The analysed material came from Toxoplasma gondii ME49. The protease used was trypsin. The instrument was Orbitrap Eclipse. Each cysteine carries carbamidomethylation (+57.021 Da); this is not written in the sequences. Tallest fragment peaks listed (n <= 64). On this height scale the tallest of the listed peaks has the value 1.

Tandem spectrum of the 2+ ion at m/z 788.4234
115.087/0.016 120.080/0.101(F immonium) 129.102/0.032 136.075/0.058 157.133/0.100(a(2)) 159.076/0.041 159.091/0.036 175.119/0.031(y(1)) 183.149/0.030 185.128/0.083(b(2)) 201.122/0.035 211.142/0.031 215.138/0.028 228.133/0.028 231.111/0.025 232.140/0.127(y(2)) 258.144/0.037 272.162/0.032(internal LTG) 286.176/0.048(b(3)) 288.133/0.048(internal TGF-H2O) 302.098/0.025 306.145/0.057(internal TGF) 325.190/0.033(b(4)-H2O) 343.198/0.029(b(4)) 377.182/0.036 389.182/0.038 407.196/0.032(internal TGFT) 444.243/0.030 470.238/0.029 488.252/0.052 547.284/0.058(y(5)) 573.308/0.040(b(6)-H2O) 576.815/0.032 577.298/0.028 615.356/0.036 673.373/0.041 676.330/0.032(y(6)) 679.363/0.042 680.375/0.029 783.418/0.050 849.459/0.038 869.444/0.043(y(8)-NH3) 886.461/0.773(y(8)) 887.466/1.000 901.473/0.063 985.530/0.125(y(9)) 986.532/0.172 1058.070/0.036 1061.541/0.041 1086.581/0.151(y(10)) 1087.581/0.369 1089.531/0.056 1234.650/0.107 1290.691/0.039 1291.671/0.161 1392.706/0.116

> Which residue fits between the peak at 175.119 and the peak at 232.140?
Peak-to-peak difference 57.021; matches glycine (G), residue mass 57.021.

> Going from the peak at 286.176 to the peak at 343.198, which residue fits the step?
Gap 57.022: glycine (G), residue mass 57.021.

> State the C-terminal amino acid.
Arginine, i.e. R.

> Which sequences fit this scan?
ALTGFTVPIESLDGR (high, 99%)